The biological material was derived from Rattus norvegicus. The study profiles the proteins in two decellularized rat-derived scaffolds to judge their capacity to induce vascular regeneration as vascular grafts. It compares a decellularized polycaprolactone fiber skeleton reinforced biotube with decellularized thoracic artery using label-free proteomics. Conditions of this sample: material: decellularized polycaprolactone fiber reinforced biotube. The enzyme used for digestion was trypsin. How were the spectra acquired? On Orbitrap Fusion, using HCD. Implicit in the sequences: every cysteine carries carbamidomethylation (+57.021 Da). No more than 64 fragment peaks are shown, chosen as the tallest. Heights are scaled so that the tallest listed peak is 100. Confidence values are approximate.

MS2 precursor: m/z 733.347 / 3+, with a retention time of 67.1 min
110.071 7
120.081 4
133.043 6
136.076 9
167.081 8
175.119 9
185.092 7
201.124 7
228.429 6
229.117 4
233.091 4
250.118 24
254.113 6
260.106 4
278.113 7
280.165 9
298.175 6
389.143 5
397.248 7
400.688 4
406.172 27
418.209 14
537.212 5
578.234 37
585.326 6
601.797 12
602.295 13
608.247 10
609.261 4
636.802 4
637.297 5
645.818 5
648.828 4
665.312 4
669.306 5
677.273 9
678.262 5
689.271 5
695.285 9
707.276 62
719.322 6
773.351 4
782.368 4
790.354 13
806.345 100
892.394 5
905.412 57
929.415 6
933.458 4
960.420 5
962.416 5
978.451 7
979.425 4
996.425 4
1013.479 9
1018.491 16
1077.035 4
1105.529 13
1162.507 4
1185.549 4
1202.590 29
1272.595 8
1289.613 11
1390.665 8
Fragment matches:
imm C(cam): 133.043
imm Y: 136.076
int SP-H2O: 167.081
y1: 175.119
int SP: 185.092
int SI: 201.124
int VE: 229.117
a2: 250.118
b2-H2O: 260.106
b2: 278.113
int PSL-H2O: 280.165
int PSL: 298.175
b3-NH3: 389.143
b3: 406.172
y4: 418.209
b4: 537.212
y5: 578.234
y11^2+: 601.797
y11^2+ iso1: 602.295
b5: 608.247
y12-NH3^2+: 636.802
b6-H2O: 677.273
y6-H2O: 689.271
b6: 695.285
y6: 707.276
b7-H2O: 790.354
y7: 806.345
b8-NH3: 892.394
y8: 905.412
b9-NH3: 979.425
y9: 1018.491
y10: 1105.529
b11-H2O: 1162.507
y11-NH3: 1185.549
y11: 1202.590
y12-NH3: 1272.595
y12: 1289.613
y13: 1390.665
Potential peptides: {"NYQMASITSPSLVVECGGER": "99%"}
Calculated mass: 2197.0144 Da; From protein: Myoferlin (Myof, A0ABK0LPZ8); Protein's organism: Rattus norvegicus; Precursor neutral mass: 2197.019 Da